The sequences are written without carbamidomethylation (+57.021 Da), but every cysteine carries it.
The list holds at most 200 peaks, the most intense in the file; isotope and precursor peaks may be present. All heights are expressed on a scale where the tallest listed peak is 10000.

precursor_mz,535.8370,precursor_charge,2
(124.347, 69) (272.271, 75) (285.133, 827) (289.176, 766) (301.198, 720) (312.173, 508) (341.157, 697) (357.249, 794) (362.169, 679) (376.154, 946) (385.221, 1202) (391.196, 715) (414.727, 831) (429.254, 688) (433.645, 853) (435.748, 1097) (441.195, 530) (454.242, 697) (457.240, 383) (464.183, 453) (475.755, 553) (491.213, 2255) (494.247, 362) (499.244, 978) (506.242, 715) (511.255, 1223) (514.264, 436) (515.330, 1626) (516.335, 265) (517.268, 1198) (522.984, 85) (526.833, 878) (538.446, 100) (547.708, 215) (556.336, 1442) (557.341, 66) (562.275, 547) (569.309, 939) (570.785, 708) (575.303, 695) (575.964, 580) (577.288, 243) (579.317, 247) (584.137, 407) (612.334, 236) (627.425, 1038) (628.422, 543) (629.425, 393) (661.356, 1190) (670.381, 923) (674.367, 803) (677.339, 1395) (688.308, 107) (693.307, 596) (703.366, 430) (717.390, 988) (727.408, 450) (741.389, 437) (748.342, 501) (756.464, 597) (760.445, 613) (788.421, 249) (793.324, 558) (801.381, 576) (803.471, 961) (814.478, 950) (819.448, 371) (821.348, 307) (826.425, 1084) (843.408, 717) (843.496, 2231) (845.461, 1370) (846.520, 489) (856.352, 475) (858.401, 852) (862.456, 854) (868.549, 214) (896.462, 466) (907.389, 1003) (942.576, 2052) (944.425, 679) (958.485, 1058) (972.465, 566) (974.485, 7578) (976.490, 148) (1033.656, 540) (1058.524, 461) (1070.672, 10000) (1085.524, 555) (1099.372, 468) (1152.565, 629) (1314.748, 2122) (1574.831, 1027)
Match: KVSQIVGALR (prob. 0.90)
Chemical formula: C47H87N15O13
Precursor mass error: -1.2 ppm
Matched intensity: 11%
Bonds covered: 4 of 9
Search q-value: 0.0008
Stretches of unproven order: Q4-I5, V6-R10
Identified fragments: [(515.330, "y5"), (516.335, "y5 isotope"), (526.833, "precursor-H2O^2"), (556.336, "b5"), (557.341, "b5 isotope"), (756.464, "y7"), (843.496, "y8"), (942.576, "y9")]

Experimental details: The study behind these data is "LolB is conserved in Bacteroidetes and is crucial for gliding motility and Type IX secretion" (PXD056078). Sample species: Flavobacterium johnsoniae. The enzyme used for digestion was trypsin. Instrument used: timsTOF Pro.